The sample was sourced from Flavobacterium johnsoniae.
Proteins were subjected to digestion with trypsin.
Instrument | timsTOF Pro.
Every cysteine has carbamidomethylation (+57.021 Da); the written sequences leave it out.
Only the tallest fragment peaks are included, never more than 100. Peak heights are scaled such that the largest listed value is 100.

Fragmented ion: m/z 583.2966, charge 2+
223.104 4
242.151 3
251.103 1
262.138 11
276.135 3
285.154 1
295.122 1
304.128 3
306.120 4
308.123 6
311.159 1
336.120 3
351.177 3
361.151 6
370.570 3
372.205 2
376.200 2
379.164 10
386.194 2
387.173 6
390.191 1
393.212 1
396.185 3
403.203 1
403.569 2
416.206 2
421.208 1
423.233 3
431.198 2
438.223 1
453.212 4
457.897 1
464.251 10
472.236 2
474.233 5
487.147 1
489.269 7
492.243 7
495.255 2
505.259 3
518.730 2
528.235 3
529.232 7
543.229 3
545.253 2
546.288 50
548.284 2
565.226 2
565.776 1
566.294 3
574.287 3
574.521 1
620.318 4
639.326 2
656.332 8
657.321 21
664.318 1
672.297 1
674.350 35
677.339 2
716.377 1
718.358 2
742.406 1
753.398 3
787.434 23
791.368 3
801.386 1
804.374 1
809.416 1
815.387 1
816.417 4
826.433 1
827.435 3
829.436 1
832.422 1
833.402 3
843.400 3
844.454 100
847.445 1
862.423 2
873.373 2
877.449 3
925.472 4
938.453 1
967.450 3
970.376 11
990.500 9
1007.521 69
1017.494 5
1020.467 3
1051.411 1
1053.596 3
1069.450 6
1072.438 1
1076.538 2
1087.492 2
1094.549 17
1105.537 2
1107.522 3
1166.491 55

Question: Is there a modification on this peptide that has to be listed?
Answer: No reportable modification.

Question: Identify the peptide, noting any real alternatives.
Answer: ASYGLQGNIDK [confident, 99%]

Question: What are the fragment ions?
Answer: 844.45 y8, 1007.52 y9, 546.29 y5, 674.35 y6, 787.43 y7, 657.32 y6-NH3, 1094.55 y10, 262.14 y2, 379.16 b4, 464.25 a5, 990.50 y9-NH3, 656.33 y6-H2O, 492.24 b5, 489.27 y4, 308.12 internal SYG, 361.15 b4-H2O, 474.23 b5-H2O, 791.37 b8, 242.15 internal LQ, 304.13 b3-H2O, 827.44 y8-NH3, 574.29 p-H2O^2+, 1076.54 y10-H2O, 495.26 y9-H2O^2+, 472.24 y4-NH3, 251.10 internal SY, 421.21 internal SYGL, 826.43 y8-H2O, 285.15 internal GNI

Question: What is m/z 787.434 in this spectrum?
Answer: m/z 787.434 is identified as y7, representing the last 7 residues (LQGNIDK), charge 1+.

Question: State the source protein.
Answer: SusC/RagA family protein (BKM63_22615, A0A1J7BM25), residues 715 to 725 (other genes whose proteins hold it: 1).